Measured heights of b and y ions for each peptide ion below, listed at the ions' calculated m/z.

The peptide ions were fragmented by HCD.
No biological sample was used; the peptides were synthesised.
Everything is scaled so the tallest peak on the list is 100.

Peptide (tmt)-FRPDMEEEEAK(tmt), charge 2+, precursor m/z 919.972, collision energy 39
376.276 36 y1
377.239 16 b1
447.313 39 y2
533.340 26 b2
576.355 16 y3
630.393 6 b3
696.819 3 b9 2+
705.398 12 y4
731.856 3 y10 2+
745.419 100 b4
834.441 9 y5
876.460 4 b5
963.483 7 y6
1005.503 9 b6
1094.524 38 y7
1134.545 12 b7
1263.588 8 b8
1306.603 21 y9
1392.630 14 b9
1463.667 6 b10

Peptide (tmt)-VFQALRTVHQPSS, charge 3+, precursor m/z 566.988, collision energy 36
106.050 1 y1
193.082 10 y2
290.135 42 y3
329.239 7 b1
472.798 4 b6 2+
476.307 3 b2
523.321 8 b7 2+
548.299 1 y10 2+
572.856 30 b8 2+
604.366 4 b3
641.385 100 b9 2+
675.403 4 b4
705.414 60 b10 2+
788.487 1 b5
1144.704 3 b8
1281.763 2 b9

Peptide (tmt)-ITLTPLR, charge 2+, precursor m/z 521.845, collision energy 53
175.119 100 y1
343.254 63 b1
385.256 17 y3
444.302 94 b2
486.303 3 y4
557.386 32 b3
599.388 2 y5
658.434 8 b4
700.435 3 y6

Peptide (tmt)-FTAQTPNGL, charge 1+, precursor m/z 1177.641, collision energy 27
377.239 7 b1
400.219 9 y4
478.286 10 b2
501.267 5 y5
549.323 15 b3
629.325 1 y6
677.382 42 b4
778.430 100 b5
801.410 3 y8
989.525 7 b7
1046.547 6 b8

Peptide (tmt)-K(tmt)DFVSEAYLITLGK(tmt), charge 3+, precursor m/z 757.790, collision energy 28
324.218 2 y4 2+
351.731 13 b2 2+
376.276 12 y1
380.760 2 y5 2+
425.265 3 b3 2+
433.297 98 y2
474.800 7 b4 2+
518.316 3 b5 2+
518.834 2 y7 2+
546.381 33 y3
582.837 15 b6 2+
618.355 41 b7 2+
647.429 67 y4
699.887 75 b8 2+
702.455 1 b2
756.429 100 b9 2+
760.513 27 y5
812.971 47 b10 2+
863.495 21 b11 2+
873.597 7 y6
920.037 7 b12 2+
948.548 3 b13 2+
1036.660 2 y7
1107.698 1 y8

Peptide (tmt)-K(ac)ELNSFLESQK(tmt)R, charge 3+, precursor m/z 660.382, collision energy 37
175.119 87 y1
265.163 4 b2 2+
266.692 8 y2 2+
321.705 5 b3 2+
330.721 6 y3 2+
374.237 100 y4 2+
378.726 12 b4 2+
400.276 80 b1
422.242 45 b5 2+
438.759 11 y5 2+
495.301 18 y6 2+
529.318 79 b2
532.377 10 y2
568.835 11 y7 2+
612.351 17 y8 2+
642.402 45 b3
669.372 19 y9 2+
725.914 29 y10 2+
747.467 39 y4
756.445 49 b4
790.436 35 y11 2+
843.477 67 b5
876.510 38 y5
903.014 52 b11 2+
989.594 16 y6
990.546 41 b6
1103.630 13 b7
1136.662 9 y7
1223.695 11 y8
1232.672 15 b8
1319.704 5 b9
1337.737 8 y9

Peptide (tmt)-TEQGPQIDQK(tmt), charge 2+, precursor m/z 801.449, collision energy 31
331.218 11 b1
376.276 15 y1
460.260 21 b2
504.334 100 y2
588.319 31 b3
619.361 18 y3
645.341 19 b4
732.445 7 y4
870.452 12 b6
957.557 17 y6
983.536 18 b7
1014.578 27 y7
1098.563 89 b8
1142.637 9 y8
1226.621 10 b9
1271.679 15 y9

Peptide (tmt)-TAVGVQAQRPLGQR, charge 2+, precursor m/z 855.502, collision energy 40
175.119 100 y1
331.218 71 b1
402.255 87 b2
501.323 60 b3
558.345 64 b4
570.336 62 y5
570.838 23 b9 2+
654.878 17 y12 2+
657.413 45 b5
768.446 24 b13 2+
785.472 36 b6
856.509 31 b7
1053.591 25 y9
1140.669 13 b9
1209.681 17 y11
1379.787 13 y13

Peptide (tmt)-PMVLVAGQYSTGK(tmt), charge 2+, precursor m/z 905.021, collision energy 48
327.223 8 b1
376.276 13 y1
433.297 14 y2
458.263 100 b2
534.345 6 y3
557.332 64 b3
621.377 7 y4
670.416 30 b4
769.484 8 b5
784.440 2 y5
840.521 2 b6
897.543 2 b7
1040.557 1 y8

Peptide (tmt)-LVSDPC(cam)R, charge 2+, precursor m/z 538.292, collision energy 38
175.119 15 y1
343.254 12 b1
432.202 100 y3
442.323 7 b2
529.355 4 b3
634.261 1 y5
644.382 73 b4
733.330 3 y6
901.465 1 b6

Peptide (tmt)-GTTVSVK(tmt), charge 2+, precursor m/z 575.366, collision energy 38
287.192 29 b1
376.276 100 y1
388.239 35 b2
475.344 31 y2
489.287 59 b3
562.376 96 y3
588.355 72 b4
661.445 36 y4
675.387 72 b5
762.492 24 y5
774.456 34 b6
863.540 16 y6

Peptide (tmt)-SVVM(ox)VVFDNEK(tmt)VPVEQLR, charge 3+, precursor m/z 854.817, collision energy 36
175.119 33 y1
288.203 5 y2
317.202 23 b1
416.271 50 b2
515.339 37 b3
545.304 5 y4
599.379 25 y8 2+
644.373 1 y5
662.374 12 b4
663.901 10 y9 2+
720.922 100 y10 2+
741.425 62 y6
761.443 17 b5
778.436 9 y11 2+
840.494 18 y7
851.970 13 y12 2+
860.511 9 b6
861.979 14 b11 2+
901.504 12 y13 2+
911.513 12 b12 2+
951.038 11 y14 2+
1007.580 4 b7
1009.573 3 b14 2+
1024.556 4 y15 2+
1074.095 6 b15 2+
1122.607 8 b8
1123.624 5 y17 2+
1194.666 6 b17 2+
1197.752 7 y8
1326.794 3 y9
1440.837 4 y10
1555.864 5 y11
1702.932 6 y12
1802.001 2 y13

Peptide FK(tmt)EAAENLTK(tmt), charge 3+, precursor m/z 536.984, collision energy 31
253.170 2 b2 2+
295.707 1 y3 2+
317.692 11 b3 2+
353.210 10 b4 2+
376.276 40 y1
388.729 4 b5 2+
453.250 5 b6 2+
477.323 100 y2
505.334 16 b2
510.272 8 b7 2+
552.809 1 y8 2+
566.814 10 b8 2+
590.407 24 y3
617.337 1 b9 2+
634.376 15 b3
704.450 25 y4
705.413 18 b4
731.438 2 y9 2+
776.450 15 b5
833.493 9 y5
904.530 5 y6
905.493 13 b6
1019.536 6 b7